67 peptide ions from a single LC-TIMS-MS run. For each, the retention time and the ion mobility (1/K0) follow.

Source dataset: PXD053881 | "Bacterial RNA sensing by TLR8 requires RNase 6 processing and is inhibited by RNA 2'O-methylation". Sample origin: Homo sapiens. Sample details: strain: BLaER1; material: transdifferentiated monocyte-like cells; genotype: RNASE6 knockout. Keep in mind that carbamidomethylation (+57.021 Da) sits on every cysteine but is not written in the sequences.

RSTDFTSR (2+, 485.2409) RT 6.2 min; 1/K0 = 0.834
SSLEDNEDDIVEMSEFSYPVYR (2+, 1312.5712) RT 83.8 min; 1/K0 = 1.305
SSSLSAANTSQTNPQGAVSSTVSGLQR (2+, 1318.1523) RT 54.9 min; 1/K0 = 1.352
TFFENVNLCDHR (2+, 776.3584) RT 51.8 min; 1/K0 = 1.067
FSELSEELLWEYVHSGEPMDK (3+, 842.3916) RT 85.0 min; 1/K0 = 1.009
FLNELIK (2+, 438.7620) RT 54.1 min; 1/K0 = 0.791
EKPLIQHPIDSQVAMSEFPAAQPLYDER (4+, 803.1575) RT 71.3 min; 1/K0 = 0.908
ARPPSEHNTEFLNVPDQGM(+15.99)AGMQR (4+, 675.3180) RT 39.9 min; 1/K0 = 0.883
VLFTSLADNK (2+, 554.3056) RT 45.0 min; 1/K0 = 0.855
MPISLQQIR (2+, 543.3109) RT 52.7 min; 1/K0 = 0.872
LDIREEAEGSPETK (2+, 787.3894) RT 25.7 min; 1/K0 = 0.990
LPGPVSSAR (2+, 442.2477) RT 15.9 min; 1/K0 = 0.781
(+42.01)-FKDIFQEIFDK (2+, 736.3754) RT 90.4 min; 1/K0 = 0.974
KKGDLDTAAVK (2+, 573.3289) RT 6.2 min; 1/K0 = 0.874
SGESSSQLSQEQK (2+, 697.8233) RT 7.0 min; 1/K0 = 0.945
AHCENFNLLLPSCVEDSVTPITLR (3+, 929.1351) RT 84.6 min; 1/K0 = 1.013
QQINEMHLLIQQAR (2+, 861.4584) RT 53.1 min; 1/K0 = 1.117
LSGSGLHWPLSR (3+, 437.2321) RT 53.6 min; 1/K0 = 0.751
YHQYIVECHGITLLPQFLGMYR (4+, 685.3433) RT 83.8 min; 1/K0 = 0.872
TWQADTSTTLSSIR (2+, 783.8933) RT 54.0 min; 1/K0 = 1.019
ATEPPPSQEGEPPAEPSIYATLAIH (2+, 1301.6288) RT 74.3 min; 1/K0 = 1.332
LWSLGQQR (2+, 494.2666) RT 26.3 min; 1/K0 = 0.881
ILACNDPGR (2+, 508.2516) RT 11.2 min; 1/K0 = 0.824
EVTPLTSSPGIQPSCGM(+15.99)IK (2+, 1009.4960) RT 51.4 min; 1/K0 = 1.153
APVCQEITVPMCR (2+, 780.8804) RT 50.4 min; 1/K0 = 1.020
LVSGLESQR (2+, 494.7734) RT 17.5 min; 1/K0 = 0.829
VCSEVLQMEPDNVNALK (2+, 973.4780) RT 63.7 min; 1/K0 = 1.147
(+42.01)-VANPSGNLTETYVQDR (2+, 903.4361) RT 52.8 min; 1/K0 = 1.081
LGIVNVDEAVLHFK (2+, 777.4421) RT 76.0 min; 1/K0 = 1.094
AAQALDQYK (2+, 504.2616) RT 13.9 min; 1/K0 = 0.850
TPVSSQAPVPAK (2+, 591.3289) RT 15.5 min; 1/K0 = 0.907
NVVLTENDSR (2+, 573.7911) RT 15.2 min; 1/K0 = 0.884
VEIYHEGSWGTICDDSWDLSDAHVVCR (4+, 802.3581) RT 73.8 min; 1/K0 = 0.956
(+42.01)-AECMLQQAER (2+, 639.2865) RT 30.6 min; 1/K0 = 0.917
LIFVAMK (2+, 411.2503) RT 54.5 min; 1/K0 = 0.747
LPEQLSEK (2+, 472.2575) RT 18.2 min; 1/K0 = 0.792
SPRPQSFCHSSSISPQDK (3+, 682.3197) RT 14.3 min; 1/K0 = 0.868
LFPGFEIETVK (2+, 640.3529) RT 74.8 min; 1/K0 = 0.943
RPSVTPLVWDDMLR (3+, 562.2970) RT 73.0 min; 1/K0 = 0.788
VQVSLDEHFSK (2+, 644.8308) RT 34.2 min; 1/K0 = 0.939
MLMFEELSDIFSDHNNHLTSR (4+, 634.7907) RT 87.3 min; 1/K0 = 0.859
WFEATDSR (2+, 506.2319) RT 28.1 min; 1/K0 = 0.833
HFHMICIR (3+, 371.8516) RT 26.4 min; 1/K0 = 0.739
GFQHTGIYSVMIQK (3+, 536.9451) RT 49.8 min; 1/K0 = 0.816
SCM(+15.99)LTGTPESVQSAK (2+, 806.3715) RT 23.0 min; 1/K0 = 1.022
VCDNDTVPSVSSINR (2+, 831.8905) RT 37.8 min; 1/K0 = 1.027
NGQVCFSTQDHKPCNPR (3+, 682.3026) RT 17.7 min; 1/K0 = 0.878
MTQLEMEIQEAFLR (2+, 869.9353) RT 87.7 min; 1/K0 = 1.097
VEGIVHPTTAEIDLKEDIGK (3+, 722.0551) RT 55.5 min; 1/K0 = 0.932
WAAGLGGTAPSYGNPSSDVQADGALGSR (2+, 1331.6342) RT 65.6 min; 1/K0 = 1.331
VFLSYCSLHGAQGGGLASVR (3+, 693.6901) RT 60.5 min; 1/K0 = 0.985
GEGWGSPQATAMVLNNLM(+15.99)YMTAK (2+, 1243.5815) RT 89.1 min; 1/K0 = 1.360
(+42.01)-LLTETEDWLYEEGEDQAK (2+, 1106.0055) RT 87.2 min; 1/K0 = 1.199
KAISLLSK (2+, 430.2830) RT 16.3 min; 1/K0 = 0.782
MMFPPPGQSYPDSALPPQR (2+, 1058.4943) RT 68.4 min; 1/K0 = 1.194
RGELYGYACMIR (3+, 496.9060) RT 49.6 min; 1/K0 = 0.800
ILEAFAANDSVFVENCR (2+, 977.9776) RT 74.3 min; 1/K0 = 1.143
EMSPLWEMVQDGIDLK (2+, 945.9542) RT 91.4 min; 1/K0 = 1.144
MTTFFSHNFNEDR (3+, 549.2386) RT 48.7 min; 1/K0 = 0.769
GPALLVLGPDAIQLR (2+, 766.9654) RT 83.9 min; 1/K0 = 1.016
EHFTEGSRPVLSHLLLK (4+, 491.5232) RT 49.4 min; 1/K0 = 0.788
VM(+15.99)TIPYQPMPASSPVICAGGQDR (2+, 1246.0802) RT 66.5 min; 1/K0 = 1.261
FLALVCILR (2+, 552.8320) RT 84.1 min; 1/K0 = 0.884
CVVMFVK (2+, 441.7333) RT 43.1 min; 1/K0 = 0.784
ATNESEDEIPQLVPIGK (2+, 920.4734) RT 69.3 min; 1/K0 = 1.098
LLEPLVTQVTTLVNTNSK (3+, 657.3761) RT 85.8 min; 1/K0 = 0.895
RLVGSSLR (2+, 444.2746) RT 8.7 min; 1/K0 = 0.817